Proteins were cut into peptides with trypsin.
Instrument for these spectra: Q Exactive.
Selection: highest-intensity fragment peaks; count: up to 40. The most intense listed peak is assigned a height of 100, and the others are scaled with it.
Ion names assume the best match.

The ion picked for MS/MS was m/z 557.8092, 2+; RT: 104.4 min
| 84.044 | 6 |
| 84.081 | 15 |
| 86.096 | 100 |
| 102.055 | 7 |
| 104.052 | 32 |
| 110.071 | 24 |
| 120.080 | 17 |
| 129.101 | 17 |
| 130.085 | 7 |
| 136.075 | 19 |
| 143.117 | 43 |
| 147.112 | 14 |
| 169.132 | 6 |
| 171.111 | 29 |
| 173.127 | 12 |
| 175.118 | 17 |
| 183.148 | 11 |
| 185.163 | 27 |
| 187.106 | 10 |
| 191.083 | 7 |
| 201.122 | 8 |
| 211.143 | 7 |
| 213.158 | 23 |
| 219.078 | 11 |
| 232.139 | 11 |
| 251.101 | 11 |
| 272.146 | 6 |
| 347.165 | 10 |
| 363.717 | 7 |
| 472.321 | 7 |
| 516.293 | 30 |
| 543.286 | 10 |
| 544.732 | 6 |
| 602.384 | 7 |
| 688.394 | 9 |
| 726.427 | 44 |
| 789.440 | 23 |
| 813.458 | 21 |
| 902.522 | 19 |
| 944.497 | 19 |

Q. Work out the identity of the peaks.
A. y1 +R = 175.118, y4 +PML = 516.293, y6 +PI = 726.427, y6²⁺ = 363.717, y7 +S = 813.458, y8 +M = 944.497, b2 +AV = 171.111, a2 = 143.117, internal PI-CO = 183.148, internal MS-CO = 191.083, internal PI = 211.143, internal MS = 219.078, immonium L/I = 86.096, immonium M = 104.052

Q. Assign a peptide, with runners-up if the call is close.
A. AVMSPIPMLR, probability 0.99

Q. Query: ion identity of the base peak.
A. The ion observed at m/z 86.096 is immonium L/I. It represents the immonium ion of leucine or isoleucine.